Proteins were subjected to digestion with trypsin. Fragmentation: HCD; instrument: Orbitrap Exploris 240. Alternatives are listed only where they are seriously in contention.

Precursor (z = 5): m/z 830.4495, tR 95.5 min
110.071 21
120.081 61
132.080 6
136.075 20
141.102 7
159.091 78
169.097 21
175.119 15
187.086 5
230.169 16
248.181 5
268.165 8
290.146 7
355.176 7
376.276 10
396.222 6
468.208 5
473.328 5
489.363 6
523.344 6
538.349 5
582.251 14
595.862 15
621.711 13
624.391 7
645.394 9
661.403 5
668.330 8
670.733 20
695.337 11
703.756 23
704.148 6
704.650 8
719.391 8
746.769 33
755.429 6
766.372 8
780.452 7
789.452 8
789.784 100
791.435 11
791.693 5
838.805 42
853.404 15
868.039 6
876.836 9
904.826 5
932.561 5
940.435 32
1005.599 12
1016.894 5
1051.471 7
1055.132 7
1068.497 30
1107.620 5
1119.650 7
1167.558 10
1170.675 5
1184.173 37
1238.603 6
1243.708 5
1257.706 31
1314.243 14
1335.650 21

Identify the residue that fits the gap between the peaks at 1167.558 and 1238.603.
The peaks are 71.045 apart, matching alanine (A) with residue mass 71.037.

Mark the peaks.
175.119	y1
290.146	y2
582.251	y4
695.337	y5
766.372	y6
853.404	y7
940.435	y8
1068.497	y9
1167.558	y10
1238.603	y11
1335.650	y12
668.330	y12 2+
538.349	b5 2+
595.862	b6 2+
645.394	b7 2+
621.711	b10 3+
1005.599	b11 2+
670.733	b11 3+
1055.132	b12 2+
703.756	b12 3+
1119.650	b13 2+
746.769	b13 3+
1184.173	b14 2+
789.784	b14 3+
1257.706	b15 2+
838.805	b15 3+
1314.243	b16 2+
1051.471	y9-NH3
141.102	int. PA-CO
169.097	int. PA
268.165	int. PAV
355.176	int. WPA
396.222	int. PAVQ
120.081	F immonium
136.075	Y immonium
159.091	W immonium
230.169	whole tag

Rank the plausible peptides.
(+229.16)-K(+229.16)VFIEDVSK(+229.16)EFVEEFIWPAVQSSALYEDR, probability 99%

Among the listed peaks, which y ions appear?
y1, y2, y4, y5, y6, y7, y8, y9, y10, y11 and y12.

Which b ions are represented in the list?
b5, b6, b7, b10, b11, b12, b13, b14, b15 and b16.